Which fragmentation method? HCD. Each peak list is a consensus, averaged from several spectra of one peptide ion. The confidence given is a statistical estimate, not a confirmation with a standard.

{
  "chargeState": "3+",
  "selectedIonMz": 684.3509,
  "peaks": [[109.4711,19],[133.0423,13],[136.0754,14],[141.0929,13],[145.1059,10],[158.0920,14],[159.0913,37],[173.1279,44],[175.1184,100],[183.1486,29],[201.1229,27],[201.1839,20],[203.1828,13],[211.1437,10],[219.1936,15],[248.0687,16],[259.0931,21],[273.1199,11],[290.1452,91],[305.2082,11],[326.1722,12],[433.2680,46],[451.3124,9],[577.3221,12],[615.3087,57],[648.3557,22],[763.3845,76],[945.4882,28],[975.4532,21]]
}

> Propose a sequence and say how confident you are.
#1 (itraq8)-QSGADISISC(cam)IPIDDR: 99%

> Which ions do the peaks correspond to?
175.12: y1; 290.15: y2; 763.38: b5; 615.31: y5; 433.27: b1; 173.13: IS-CO internal; 183.15: IP-CO internal; 945.49: b7-H2O; 201.12: IS internal; 648.36: b4; 975.45: y8; 248.07: SC(cam) internal; 158.09: y1-NH3; 133.04: imm(C(cam)); 577.32: b3; 326.17: PID internal; 273.12: y2-NH3; 305.21: tag ion; 211.14: IP internal

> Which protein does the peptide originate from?
Glucose-1-phosphate adenylyltransferase large subunit 1, chloroplastic (ADG2, P55229), residues 234 to 249.